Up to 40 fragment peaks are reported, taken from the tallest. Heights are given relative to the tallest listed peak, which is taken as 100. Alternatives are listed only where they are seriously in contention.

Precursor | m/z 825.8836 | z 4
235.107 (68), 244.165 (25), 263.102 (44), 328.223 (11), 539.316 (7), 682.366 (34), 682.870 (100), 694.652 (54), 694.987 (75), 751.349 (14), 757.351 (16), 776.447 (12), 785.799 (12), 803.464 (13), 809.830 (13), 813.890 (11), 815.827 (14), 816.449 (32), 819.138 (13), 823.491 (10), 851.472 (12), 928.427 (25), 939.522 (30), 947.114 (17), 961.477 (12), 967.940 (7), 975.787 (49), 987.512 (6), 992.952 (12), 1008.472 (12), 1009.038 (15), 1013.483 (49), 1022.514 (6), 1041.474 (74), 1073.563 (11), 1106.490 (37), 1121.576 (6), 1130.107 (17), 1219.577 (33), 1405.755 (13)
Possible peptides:
- DFLSC(cam)RPTEIPENDILLC(cam)ESRYNESDK, 90%
Modified residues: carbamidomethylation on C5 and carbamidomethylation on C18
Calculated mass: 3299.5075 Da
Error: -0.7 ppm
Bond coverage: 8 of 26
Protein match: Protein polybromo-1 (PBRM1, Q86U86)
Position in protein: 1240-1266
Taxon: Homo sapiens
Order not shown by the fragments: D1-F2, S4-E9, N13-D14, L16-K27
Annotated peaks:
694.987 y17 3+ 13C
1041.474 y17 2+
235.107 a2
694.652 y17 3+
1013.483 y25 3+
975.787 y24 3+
263.102 b2
1106.490 b9
1219.577 b10
928.427 y15 2+
757.351 y12 2+
992.952 y16 2+
813.890 y13 2+

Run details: The material is from Homo sapiens. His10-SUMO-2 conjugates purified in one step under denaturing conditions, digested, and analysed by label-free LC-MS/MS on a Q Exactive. The sample: strain: U2OS; treatment: hydroxyurea; time: 2 h; extract: His10-SUMO-2 conjugate purification (denaturing). For digestion, trypsin was used. Ion dissociation was performed by HCD.